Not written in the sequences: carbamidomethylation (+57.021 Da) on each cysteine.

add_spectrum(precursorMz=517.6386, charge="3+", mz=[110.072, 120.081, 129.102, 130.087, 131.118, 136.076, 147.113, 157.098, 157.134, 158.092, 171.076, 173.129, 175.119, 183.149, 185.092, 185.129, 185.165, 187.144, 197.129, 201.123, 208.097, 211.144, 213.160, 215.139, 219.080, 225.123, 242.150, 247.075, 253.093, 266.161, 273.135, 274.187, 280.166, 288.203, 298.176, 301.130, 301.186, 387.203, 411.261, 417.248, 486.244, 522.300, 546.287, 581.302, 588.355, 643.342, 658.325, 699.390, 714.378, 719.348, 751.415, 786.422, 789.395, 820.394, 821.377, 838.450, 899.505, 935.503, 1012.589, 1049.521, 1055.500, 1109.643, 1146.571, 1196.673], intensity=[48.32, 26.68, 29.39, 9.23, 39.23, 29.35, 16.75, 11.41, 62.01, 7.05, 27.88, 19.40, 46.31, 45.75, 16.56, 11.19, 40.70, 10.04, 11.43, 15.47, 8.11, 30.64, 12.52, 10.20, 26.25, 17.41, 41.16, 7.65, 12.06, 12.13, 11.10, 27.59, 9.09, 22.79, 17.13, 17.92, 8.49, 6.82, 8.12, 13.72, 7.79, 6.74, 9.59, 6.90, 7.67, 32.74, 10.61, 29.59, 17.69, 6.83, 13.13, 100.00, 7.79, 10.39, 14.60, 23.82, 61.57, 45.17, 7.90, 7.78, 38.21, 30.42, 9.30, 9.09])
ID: LQLSPIISGGQRPGK - 99%
PTMs: none
Calculated monoisotopic mass: 1549.8940 Da
Mass error: -0.0 ppm
Measured neutral mass: 1549.894 Da
Order not fixed by the main ion series: L1-Q2, G9-R12, P13-G14
Peak annotations: 129.102 = y(1)-H2O, 130.087 = y(1)-NH3, 147.113 = y(1), 225.123 = b(2)-NH3, 242.150 = b(2), 280.166 = int(LSP-H2O), 298.176 = int(LSP), 301.186 = y(3), 411.261 = int(LSPI), 699.390 = y(7), 786.422 = y(8), 899.505 = y(9), 1012.589 = y(10), 1109.643 = y(11), 1196.673 = y(12)

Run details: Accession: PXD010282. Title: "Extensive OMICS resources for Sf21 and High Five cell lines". The study's record names Spodoptera frugiperda and Trichoplusia ni. Recorded for this sample: strain: Sf21; material: cells; extract: tryptic peptides, high pH reversed-phase prefractionated; method: MaxQuant Andromeda peak list, HCD FTMS. Digestion: trypsin. The software merged each recognised isotope cluster into one peak at charge 1.